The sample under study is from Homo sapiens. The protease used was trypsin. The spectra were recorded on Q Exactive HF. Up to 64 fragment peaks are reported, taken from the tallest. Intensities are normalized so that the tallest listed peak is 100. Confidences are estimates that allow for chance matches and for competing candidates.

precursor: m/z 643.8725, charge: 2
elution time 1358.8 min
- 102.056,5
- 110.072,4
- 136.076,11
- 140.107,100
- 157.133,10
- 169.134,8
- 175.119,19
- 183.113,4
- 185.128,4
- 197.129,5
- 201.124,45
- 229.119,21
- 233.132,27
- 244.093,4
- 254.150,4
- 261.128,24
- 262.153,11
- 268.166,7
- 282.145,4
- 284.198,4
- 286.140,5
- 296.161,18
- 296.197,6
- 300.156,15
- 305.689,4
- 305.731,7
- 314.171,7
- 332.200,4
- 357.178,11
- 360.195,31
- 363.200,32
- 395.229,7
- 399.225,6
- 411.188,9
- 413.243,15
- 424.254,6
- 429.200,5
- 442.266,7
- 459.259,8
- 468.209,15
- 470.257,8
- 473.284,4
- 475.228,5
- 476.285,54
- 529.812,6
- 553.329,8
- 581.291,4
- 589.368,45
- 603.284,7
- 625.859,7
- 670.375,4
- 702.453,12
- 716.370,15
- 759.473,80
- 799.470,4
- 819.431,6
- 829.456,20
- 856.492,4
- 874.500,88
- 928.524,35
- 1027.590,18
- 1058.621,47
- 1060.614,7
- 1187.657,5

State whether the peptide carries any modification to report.
Yep: propionylation on K3.

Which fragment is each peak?
102.056 imm. E | 175.119 y1 | 201.124 a2 | 229.119 b2 | 262.153 y2 | 284.198 int(GLI) | 286.140 int(DGL) | 296.161 int(EK(prop)-H2O) | 300.156 int(K(prop)D) | 314.171 int(EK(prop)) | 357.178 int(K(prop)DG) | 363.200 y3 | 395.229 b3-H2O | 399.225 int(DGLI) | 411.188 int(EK(prop)D-H2O) | 413.243 b3 | 429.200 int(EK(prop)D) | 459.259 y4-NH3 | 476.285 y4 | 529.812 y9++ | 589.368 y5 | 702.453 y6 | 759.473 y7 | 856.492 y8-H2O | 874.500 y8 | 1058.621 y9 | 1187.657 y10

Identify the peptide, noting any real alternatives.
VEK(prop)DGLILTSR - 0.90

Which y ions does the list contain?
y1, y2, y3, y4, y5, y6, y7, y8, y9 and y10.

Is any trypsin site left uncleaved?
No, none.

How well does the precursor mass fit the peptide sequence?
The theoretical value, m/z 643.8694, yields a relative error of +4.9 ppm.